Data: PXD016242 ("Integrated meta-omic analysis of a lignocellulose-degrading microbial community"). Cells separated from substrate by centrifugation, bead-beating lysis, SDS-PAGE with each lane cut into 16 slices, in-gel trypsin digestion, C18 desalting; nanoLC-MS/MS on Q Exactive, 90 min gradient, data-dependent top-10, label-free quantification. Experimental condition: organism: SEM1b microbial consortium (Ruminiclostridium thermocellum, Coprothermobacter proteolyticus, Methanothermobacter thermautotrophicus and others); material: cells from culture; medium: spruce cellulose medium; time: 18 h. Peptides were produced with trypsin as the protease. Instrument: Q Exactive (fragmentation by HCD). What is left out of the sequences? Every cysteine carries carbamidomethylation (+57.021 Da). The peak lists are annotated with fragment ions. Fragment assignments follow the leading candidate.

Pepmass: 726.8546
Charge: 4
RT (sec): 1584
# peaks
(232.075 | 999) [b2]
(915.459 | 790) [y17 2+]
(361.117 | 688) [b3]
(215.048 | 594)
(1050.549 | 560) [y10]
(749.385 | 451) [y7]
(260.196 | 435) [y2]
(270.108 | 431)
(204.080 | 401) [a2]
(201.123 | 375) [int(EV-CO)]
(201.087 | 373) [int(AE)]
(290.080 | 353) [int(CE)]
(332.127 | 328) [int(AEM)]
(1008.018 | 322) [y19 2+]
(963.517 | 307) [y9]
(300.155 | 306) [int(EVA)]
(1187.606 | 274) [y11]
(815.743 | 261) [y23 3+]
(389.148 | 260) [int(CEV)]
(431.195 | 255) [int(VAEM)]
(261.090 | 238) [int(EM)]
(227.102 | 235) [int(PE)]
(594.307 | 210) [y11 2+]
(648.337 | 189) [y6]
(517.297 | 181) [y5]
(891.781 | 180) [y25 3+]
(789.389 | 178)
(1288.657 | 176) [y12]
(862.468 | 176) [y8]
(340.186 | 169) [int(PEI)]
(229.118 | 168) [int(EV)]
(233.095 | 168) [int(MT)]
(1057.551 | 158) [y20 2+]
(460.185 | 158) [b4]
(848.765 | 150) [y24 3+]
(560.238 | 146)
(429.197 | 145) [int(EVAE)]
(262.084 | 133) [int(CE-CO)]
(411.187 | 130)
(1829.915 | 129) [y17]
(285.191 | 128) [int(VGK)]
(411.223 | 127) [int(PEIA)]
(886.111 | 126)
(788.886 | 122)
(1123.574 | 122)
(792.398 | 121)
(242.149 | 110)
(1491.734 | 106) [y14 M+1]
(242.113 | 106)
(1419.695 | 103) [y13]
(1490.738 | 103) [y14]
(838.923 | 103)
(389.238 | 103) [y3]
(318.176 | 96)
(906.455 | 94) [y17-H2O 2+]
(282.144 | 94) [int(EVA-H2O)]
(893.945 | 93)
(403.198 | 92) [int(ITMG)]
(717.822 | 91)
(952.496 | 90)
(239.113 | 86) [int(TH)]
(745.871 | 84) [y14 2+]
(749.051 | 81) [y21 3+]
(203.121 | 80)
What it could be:
1. ACEVAEMVGKPEIAMTHSTITMGAELK [almost certain, 99%]
Chemical formula: C122H206N32O41S4
Cleavages seen: 19 of 26
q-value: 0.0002
Protein match: 5,10-methenyltetrahydromethanopterin hydrogenase (hmd, Q50758)
Position in protein: 25-51
Protein's organism: Methanothermobacter thermautotrophicus
Observed mass: 2903.389 Da